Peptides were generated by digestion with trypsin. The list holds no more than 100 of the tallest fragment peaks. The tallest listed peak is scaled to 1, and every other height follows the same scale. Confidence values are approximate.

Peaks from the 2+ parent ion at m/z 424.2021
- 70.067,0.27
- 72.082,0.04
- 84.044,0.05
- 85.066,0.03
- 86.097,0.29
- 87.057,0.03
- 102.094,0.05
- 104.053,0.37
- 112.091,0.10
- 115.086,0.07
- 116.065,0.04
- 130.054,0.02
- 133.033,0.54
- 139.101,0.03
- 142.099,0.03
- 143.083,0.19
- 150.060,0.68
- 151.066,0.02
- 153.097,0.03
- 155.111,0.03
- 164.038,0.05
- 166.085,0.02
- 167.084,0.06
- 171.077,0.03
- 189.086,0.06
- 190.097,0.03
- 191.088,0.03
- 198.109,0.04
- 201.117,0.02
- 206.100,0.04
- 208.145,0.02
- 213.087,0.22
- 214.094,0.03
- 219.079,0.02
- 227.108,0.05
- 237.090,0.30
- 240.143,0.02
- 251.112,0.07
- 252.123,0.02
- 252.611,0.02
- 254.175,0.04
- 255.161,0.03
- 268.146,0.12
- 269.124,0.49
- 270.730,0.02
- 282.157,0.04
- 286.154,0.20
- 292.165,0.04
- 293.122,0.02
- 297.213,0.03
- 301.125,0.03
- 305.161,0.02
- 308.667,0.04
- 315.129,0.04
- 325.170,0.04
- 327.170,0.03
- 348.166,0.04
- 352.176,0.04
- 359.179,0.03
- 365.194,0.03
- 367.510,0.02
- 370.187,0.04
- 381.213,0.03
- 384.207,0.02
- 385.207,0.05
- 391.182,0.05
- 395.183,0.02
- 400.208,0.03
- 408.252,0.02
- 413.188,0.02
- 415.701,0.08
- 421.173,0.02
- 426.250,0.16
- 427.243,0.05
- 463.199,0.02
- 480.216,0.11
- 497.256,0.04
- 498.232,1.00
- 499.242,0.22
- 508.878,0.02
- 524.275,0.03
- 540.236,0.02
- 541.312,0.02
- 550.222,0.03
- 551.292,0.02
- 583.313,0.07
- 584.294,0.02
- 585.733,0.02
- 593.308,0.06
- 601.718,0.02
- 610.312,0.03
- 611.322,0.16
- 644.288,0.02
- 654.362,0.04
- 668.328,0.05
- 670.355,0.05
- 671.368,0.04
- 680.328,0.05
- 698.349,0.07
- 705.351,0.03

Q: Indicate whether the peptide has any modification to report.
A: No.

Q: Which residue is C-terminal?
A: Methionine (M).

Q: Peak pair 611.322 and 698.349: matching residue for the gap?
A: The step is 87.027; serine (S) has residue mass 87.032 and matches it.

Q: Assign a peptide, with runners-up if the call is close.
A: ERPDLSM (95%)

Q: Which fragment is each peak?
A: 150.060 [y1]; 237.090 [y2]; 286.154 [b2]; 498.232 [b4]; 611.322 [b5]; 698.349 [b6]; 219.079 [y2-H2O]; 268.146 [b2-H2O]; 269.124 [b2-NH3]; 365.194 [b3-H2O]; 480.216 [b4-H2O]; 593.308 [b5-H2O]; 680.328 [b6-H2O]; 670.355 [a6]; 415.701 [p-NH3++]; 213.087 [int PD]; 70.067 [Imm-P]; 84.044 [Imm-E-H2O]; 86.097 [Imm-L/I]; 104.053 [Imm-M]; 151.066 [y1 M+1]; 214.094 [int PD M+1]; 499.242 [b4 M+1]; 671.368 [a6 M+1]